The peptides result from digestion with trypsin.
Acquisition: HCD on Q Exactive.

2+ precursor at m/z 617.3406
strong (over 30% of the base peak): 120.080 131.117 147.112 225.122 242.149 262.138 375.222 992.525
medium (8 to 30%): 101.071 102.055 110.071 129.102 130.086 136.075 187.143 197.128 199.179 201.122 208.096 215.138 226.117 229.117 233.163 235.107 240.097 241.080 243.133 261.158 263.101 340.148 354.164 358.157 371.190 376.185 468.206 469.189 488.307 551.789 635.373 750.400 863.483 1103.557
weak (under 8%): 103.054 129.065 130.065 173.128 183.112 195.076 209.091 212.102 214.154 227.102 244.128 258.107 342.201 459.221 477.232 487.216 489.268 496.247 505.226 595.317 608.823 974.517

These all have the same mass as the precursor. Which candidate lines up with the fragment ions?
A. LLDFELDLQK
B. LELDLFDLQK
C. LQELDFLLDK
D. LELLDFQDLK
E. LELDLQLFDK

LQELDFLLDK, option C.

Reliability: 0.99
Matched peaks:
120.08	imm(F)
992.53	y8
242.15	b2
225.12	b2-NH3
262.14	y2
147.11	y1
375.22	y3
863.48	y7
263.10	internal-DF
129.10	y1-H2O
235.11	internal-DF-CO
635.37	y5
750.40	y6
376.19	internal-LDF
371.19	b3
130.09	y1-NH3
229.12	internal-LD
551.79	y9-H2O^2
340.15	internal-ELD-H2O
233.16	internal-FL-CO
215.14	internal-EL-CO
261.16	internal-FL
488.31	y4
1103.56	y9-NH3
201.12	internal-LD-CO
240.10	internal-QE-H2O
354.16	b3-NH3
101.07	imm(Q)
102.06	imm(E)
358.16	internal-ELD
243.13	internal-EL
505.23	internal-ELDF
489.27	internal-LDFL
974.52	y8-H2O
244.13	y2-H2O
608.82	precursor-NH3^2
214.15	a2
258.11	internal-QE
342.20	internal-LLD